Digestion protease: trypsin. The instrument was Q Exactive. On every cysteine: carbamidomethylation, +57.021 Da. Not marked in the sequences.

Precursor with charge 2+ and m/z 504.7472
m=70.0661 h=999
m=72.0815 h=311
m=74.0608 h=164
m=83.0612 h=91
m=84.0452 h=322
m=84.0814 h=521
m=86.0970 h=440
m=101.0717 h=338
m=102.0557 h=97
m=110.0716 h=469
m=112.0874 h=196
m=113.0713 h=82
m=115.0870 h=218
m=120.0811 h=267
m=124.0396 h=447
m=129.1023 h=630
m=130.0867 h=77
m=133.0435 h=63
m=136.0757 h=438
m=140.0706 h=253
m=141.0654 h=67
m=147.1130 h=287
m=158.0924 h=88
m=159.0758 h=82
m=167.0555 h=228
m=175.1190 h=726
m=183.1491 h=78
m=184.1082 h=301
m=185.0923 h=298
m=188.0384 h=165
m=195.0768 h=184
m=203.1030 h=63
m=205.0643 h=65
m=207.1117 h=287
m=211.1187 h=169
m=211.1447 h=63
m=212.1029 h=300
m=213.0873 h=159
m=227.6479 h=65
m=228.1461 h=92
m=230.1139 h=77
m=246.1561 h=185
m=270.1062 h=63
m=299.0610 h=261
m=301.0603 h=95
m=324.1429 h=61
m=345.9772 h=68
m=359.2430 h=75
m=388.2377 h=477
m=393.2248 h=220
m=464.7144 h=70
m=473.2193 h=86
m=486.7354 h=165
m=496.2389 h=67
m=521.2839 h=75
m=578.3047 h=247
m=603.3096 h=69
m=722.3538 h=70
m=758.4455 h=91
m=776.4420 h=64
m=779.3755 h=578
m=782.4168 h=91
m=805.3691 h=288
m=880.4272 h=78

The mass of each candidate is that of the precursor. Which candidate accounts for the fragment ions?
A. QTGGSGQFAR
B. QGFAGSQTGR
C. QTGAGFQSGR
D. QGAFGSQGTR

QTGGSGQFAR (A).

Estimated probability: 0.99
Identified fragments:
* 175.12 = y1
* 246.16 = y2
* 393.22 = y3
* 521.28 = y4
* 578.30 = y5
* 722.35 = y7
* 779.38 = y8
* 880.43 = y9
* 230.11 = b2
* 158.09 = y1-NH3
* 228.15 = y2-H2O
* 212.10 = b2-H2O
* 213.09 = b2-NH3
* 270.11 = b3-NH3
* 101.07 = a1
* 74.06 = immonium T
* 84.05 = immonium Q-NH3
* 112.09 = immonium R-NH3
* 120.08 = immonium F